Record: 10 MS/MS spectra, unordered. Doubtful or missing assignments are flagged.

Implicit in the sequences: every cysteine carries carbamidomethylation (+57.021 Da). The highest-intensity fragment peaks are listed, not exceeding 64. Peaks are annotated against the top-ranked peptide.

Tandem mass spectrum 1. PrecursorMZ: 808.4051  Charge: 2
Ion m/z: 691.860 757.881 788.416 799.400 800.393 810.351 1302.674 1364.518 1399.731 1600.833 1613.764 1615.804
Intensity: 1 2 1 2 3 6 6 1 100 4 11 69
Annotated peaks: 691.86 y(12)-NH3 2+, 757.88 y(13) 2+, 799.40 prec-H2O 2+, 1302.67 y(11), 1399.73 y(12), 1615.80 prec
ID: TDPPSADK(+72.02)TLLEEK - doubtful; or TDPPSADKTLLEEK(+72.02) - doubtful

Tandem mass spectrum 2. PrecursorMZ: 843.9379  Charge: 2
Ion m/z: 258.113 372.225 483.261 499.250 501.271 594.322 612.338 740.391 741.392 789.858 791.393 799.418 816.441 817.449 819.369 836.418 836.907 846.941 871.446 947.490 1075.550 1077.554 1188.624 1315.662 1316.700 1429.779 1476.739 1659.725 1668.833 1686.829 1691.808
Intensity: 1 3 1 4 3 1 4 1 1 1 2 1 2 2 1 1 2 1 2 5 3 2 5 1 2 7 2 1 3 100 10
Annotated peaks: 258.11 b(3), 372.23 y(3), 483.26 y(4)-H2O, 499.25 b(5), 501.27 y(4), 594.32 b(6)-H2O, 612.34 b(6), 740.39 b(7), 799.42 y(6)-NH3, 816.44 y(6), 871.45 b(8), 947.49 y(7), 1075.55 y(8), 1188.62 y(9), 1315.66 b(11), 1316.70 y(10), 1429.78 y(11)
ID: AADLQIQMTK(+86.04)EPQK - fairly confident
Calculated monoisotopic mass: 1685.8658 Da
Error: -2.7 ppm
Intensity explained: 26%
Residues the ladder does not order: A1-D3, T9-K10, P12-K14

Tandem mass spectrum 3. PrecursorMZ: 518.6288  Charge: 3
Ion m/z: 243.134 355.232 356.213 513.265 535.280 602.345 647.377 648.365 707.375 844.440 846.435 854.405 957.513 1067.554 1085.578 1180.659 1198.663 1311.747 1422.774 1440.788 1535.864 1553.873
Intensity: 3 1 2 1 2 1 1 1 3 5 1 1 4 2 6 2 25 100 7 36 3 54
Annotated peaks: 243.13 b(2), 355.23 ILQ internal, 647.38 y(10)-H2O 2+, 707.38 y(5), 844.44 y(6), 957.51 y(7), 1085.58 y(8), 1180.66 y(9)-H2O, 1198.66 y(9), 1311.75 y(10), 1422.77 y(11)-H2O, 1440.79 y(11), 1553.87 prec
ID: LEILQIHTK(+86.04)NMK - fairly confident
Calculated monoisotopic mass: 1552.8647 Da
Error: -0.1 ppm
Intensity explained: 94%
Residues the ladder does not order: T8-K12

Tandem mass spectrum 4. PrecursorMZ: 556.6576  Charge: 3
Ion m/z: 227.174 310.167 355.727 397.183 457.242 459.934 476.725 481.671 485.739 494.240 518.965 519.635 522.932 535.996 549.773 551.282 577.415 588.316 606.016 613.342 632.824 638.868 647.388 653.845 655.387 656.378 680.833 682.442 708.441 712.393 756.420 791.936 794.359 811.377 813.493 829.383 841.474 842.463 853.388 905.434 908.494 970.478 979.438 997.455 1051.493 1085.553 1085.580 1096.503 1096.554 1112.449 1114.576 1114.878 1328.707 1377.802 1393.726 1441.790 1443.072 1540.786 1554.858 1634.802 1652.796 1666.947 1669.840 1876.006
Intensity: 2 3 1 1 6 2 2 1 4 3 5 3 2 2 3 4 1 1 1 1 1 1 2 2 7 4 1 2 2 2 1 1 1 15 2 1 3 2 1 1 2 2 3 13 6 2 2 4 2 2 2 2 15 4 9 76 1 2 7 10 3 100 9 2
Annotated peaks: 227.17 b(2), 518.97 y(12) 3+, 682.44 b(5), 708.44 y(6), 712.39 y(11)-H2O 2+, 813.49 b(6), 1096.55 y(9)-H2O, 1114.58 y(9), 1328.71 y(10), 1441.79 y(11), 1554.86 y(12)
ID: LIIK(+86.04)QMM(+15.99)LIHTPK - leaning; or LIIK(+86.04)QM(+15.99)MLIHTPK - doubtful

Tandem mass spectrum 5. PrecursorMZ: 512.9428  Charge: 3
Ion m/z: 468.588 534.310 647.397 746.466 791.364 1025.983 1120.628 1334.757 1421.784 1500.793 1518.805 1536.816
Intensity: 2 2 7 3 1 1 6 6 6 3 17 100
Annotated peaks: 534.31 y(4), 647.40 y(5), 746.47 y(6), 791.36 b(6), 1120.63 y(9), 1334.76 y(10), 1421.78 y(11), 1536.82 prec
ID: DSK(+86.04)STWVILHHK - fairly confident
Calculated monoisotopic mass: 1535.8096 Da
Error: -2.0 ppm
Intensity explained: 86%
Residues the ladder does not order: S4-W6, L9-K12

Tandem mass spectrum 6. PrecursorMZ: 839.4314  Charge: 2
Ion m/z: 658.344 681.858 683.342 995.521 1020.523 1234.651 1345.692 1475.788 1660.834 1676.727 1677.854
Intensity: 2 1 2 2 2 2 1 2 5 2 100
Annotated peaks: 658.34 b(5), 681.86 y(10) 2+, 683.34 y(5), 995.52 b(8), 1020.52 y(8), 1234.65 y(9), 1345.69 y(10)-NH3, 1475.79 y(11), 1677.85 prec
ID: DSIQK(+86.04)SLHMYLEK - tentative

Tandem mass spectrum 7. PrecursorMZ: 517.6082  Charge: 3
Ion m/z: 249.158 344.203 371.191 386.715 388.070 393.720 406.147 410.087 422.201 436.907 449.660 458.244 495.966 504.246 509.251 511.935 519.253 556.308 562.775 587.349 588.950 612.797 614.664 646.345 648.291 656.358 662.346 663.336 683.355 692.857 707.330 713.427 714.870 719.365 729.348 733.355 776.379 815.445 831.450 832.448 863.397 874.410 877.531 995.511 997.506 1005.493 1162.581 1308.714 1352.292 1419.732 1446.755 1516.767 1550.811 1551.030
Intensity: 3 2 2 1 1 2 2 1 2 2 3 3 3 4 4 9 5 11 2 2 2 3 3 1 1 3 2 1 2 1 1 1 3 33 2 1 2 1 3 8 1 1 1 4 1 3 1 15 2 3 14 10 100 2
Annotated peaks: 436.91 y(10) 3+, 511.94 prec-NH3 3+, 556.31 b(4), 646.35 y(10)-NH3 2+, 662.35 y(5), 719.37 b(5), 815.45 b(6)-NH3, 832.45 b(6), 995.51 y(8), 1308.71 y(10), 1419.73 y(11)-NH3, 1550.81 prec
ID: NQK(+86.04)VYIGEEEKK - tentative

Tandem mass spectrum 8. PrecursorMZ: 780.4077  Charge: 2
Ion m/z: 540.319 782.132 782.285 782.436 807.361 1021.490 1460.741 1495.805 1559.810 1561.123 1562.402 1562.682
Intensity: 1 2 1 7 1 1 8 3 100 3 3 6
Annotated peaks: 807.36 y(6), 1021.49 y(8), 1460.74 y(11), 1559.81 prec
ID: VPQK(+86.04)TIQEM(+15.99)QQK - tentative

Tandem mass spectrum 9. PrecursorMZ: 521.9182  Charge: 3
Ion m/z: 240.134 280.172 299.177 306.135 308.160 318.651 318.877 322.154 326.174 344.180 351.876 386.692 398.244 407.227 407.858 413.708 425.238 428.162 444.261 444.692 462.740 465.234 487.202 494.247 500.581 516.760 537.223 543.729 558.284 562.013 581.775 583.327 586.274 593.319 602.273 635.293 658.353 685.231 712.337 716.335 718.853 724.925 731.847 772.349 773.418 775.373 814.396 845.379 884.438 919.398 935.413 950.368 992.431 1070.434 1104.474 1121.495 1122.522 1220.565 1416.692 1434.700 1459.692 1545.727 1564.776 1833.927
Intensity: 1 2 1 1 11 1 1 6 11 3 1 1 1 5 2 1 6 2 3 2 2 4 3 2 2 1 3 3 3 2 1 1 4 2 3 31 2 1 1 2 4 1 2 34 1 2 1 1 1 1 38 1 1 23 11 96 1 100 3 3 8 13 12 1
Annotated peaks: 326.17 b(2)-H2O, 344.18 b(2), 425.24 b(3)-H2O, 465.23 b(6) 2+, 586.27 b(8)-NH3 2+, 602.27 y(9)-NH3 2+, 635.29 y(5), 772.35 y(6), 775.37 b(5)-NH3, 935.41 y(7), 1104.47 y(8)-NH3, 1121.50 y(8), 1220.57 y(9), 1416.69 y(10)-H2O, 1434.70 y(10)
ID: EK(+86.04)VWYHVCSNR - fairly confident
Calculated monoisotopic mass: 1562.7300 Da
Error: +1.8 ppm
Intensity explained: 70%
Residues the ladder does not order: V7-R11

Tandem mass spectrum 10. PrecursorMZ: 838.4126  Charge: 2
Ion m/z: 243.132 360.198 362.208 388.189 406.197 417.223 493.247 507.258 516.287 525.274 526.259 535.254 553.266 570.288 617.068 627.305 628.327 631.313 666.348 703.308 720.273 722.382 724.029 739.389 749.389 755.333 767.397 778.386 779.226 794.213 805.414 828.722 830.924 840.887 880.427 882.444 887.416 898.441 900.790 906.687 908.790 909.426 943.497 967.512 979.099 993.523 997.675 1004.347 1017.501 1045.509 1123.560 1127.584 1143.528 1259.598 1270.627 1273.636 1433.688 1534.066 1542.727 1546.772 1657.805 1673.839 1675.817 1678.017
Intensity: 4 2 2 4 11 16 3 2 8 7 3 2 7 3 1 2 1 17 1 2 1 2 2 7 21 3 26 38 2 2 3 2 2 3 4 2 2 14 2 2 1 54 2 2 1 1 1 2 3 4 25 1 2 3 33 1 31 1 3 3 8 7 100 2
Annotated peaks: 243.13 b(2), 360.20 y(3), 362.21 FK(+86.04) internal, 388.19 b(3)-H2O, 406.20 b(3), 417.22 y(4), 493.25 FK(+86.04)M internal, 516.29 y(5), 525.27 a(4), 535.25 b(4)-H2O, 553.27 b(4), 627.31 y(10)-NH3 2+, 631.31 y(6), 749.39 b(5)-H2O, 767.40 b(5), 778.39 y(7), 880.43 b(6)-H2O, 898.44 b(6), 909.43 y(8), 1045.51 b(7), 1123.56 y(9), 1259.60 b(9), 1270.63 y(10), 1433.69 y(11), 1546.77 y(12), 1675.82 prec
ID: ELYFK(+86.04)MFDVGGQR - fairly confident
Calculated monoisotopic mass: 1674.8076 Da
Error: +1.8 ppm
Intensity explained: 83%
Residues the ladder does not order: G11-R13

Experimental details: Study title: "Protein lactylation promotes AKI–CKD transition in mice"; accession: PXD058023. The material is from Mus musculus. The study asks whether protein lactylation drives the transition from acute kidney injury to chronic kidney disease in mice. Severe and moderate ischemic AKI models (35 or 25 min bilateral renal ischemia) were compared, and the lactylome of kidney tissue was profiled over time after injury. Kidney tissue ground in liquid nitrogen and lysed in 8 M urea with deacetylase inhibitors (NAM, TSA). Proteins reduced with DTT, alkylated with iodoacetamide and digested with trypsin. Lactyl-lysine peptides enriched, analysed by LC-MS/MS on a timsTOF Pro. Cleavage enzyme: trypsin. Spectra were acquired on timsTOF Pro. Fragments with a clear isotope pattern were recalculated as singly charged ions.